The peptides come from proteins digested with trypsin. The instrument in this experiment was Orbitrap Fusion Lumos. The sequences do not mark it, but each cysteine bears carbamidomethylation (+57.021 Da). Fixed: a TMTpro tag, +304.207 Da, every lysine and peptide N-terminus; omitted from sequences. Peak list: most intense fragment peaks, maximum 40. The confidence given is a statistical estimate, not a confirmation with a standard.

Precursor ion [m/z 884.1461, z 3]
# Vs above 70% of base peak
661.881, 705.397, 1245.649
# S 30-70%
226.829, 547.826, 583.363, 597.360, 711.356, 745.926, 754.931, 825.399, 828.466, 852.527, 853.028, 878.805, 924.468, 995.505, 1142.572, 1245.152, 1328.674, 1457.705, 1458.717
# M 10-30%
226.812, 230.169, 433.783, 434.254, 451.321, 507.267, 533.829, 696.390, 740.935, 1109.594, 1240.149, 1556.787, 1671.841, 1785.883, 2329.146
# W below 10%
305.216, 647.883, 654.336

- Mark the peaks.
  m/z 507.267: y5
m/z 654.336: y6 +F
m/z 711.356: y7 +G
m/z 825.399: y8 +N
m/z 924.468: y9 +V
m/z 995.505: y10 +A
m/z 1142.572: y11 +F
m/z 1328.674: y13 +SV
m/z 1457.705: y14 +E
m/z 1556.787: y15 +V
m/z 434.254: b1 +E
m/z 433.783: b2²⁺ +K
m/z 547.826: b4²⁺ +NN
m/z 597.360: b5²⁺ +V
m/z 661.881: b6²⁺ +E
m/z 705.397: b7²⁺ +S
m/z 754.931: b8²⁺ +V
m/z 828.466: b9²⁺ +F
m/z 696.390: b7-H2O²⁺
m/z 745.926: b8-H2O²⁺
m/z 305.216: intact tag
m/z 1458.717: y14 iso1

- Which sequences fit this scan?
  EKNNVESVFAVNGFGFAGR
Assignment confidence: firm, 99%
Next best: nothing close

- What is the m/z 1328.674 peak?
  At m/z 1328.674 the ion is y13, which denotes the last 13 residues (SVFAVNGFGFAGR), charge 1+.

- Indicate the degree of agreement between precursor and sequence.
  m/z (calc) = 884.1460; error = +0.2 ppm.

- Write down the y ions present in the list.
  y5, y6, y7, y8, y9, y10, y11, y13, y14 and y15.

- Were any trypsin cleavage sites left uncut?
  The peptide has 1, after K2.